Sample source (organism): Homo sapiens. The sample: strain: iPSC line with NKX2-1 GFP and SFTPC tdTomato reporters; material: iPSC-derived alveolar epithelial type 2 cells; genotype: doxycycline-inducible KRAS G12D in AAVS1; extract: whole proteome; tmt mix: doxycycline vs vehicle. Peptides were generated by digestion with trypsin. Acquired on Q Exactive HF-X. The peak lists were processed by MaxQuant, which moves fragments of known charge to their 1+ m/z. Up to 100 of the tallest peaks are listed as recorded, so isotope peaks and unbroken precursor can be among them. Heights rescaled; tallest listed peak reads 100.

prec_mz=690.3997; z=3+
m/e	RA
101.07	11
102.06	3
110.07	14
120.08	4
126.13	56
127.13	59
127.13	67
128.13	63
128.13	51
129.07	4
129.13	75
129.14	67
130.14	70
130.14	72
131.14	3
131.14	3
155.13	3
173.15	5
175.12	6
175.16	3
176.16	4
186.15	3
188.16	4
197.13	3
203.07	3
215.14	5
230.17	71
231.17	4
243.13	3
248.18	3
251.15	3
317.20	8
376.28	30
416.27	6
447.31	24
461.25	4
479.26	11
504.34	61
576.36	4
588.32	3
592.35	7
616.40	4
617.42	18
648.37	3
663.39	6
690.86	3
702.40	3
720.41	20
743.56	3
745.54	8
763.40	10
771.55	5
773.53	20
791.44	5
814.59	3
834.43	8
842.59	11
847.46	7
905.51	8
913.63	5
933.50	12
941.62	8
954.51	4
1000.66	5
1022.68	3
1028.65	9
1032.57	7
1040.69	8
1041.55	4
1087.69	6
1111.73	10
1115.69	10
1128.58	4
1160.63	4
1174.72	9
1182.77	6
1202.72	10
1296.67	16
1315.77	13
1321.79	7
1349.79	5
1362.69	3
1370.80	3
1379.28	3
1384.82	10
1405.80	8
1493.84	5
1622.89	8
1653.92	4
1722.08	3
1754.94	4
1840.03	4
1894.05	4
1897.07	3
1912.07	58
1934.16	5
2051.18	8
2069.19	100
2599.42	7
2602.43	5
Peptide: [TMT6plex]-SVK[TMT6plex]PASSSFGSEAK[TMT6plex]
Confidence: almost certain
Precursor mass error: -0.0 ppm
Matched intensity: 70%
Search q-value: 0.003
Source protein: Ribosomal biogenesis protein LAS1L (LAS1L, Q9Y4W2)
Residues: 538-551
Measured neutral mass: 2068.177 Da
Cleavage: one end was not made by the enzyme
Assigned peaks: {"2069.19": "precursor", "129.13": "tag reporter", "130.14": "tag reporter", "230.17": "tag ion", "130.14": "tag reporter", "129.14": "tag reporter", "127.13": "tag reporter", "128.13": "tag reporter", "127.13": "tag reporter", "126.13": "tag reporter", "128.13": "tag reporter", "376.28": "y1", "447.31": "y2", "773.53": "b3", "720.41": "y5", "1296.67": "y11", "1202.72": "b8", "1115.69": "b7", "1174.72": "a8", "1028.65": "b6", "941.62": "b5", "745.54": "a3", "1622.89": "b12", "317.20": "b1", "847.46": "b13(2+)", "1321.79": "a9", "663.39": "y4", "416.27": "b2", "1087.69": "a7", "1349.79": "b9", "1493.84": "b11", "1000.66": "a6", "913.63": "a5", "1653.92": "y12", "954.51": "y7", "576.36": "y3", "231.17": "tag ion iso1", "1041.55": "y8", "120.08": "immonium F", "1128.58": "y9", "702.40": "y5-H2O", "131.14": "tag reporter", "131.14": "tag reporter", "102.06": "immonium E"}